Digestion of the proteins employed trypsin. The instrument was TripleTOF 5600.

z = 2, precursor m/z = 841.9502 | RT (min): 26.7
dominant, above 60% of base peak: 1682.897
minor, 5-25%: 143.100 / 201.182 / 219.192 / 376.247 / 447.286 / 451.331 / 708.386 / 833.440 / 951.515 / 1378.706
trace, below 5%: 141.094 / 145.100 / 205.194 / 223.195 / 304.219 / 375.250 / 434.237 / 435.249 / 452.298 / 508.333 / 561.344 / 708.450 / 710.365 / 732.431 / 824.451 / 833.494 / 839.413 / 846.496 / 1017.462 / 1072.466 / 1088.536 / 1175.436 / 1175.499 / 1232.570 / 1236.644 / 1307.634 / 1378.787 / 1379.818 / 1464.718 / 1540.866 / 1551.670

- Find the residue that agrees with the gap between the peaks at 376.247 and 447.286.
  The match is alanine (A): gap 71.039, residue mass 71.037.

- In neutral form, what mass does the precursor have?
  Subtract 1.00728 from the m/z and multiply the result by 2: 1681.886 Da.

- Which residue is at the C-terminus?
  The residue is lysine (K).

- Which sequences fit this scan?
  [iTRAQ8plex]-AANFENHSGK[iTRAQ8plex] (prob. 0.90)

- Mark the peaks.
  376.247 [b1] | 447.286 [b2] | 508.333 [y2] | 708.386 [b4] | 732.431 [y4] | 833.440 [prec-NH3^2+] | 1088.536 [b7] | 1232.570 [b9] | 1236.644 [y8] | 1307.634 [y9] | 1682.897 [prec]

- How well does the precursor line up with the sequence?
  The theoretical m/z is 841.9571, which gives an error of -8.3 ppm.

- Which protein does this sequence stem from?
  Vinculin (VCL, P18206), residues 630 to 639.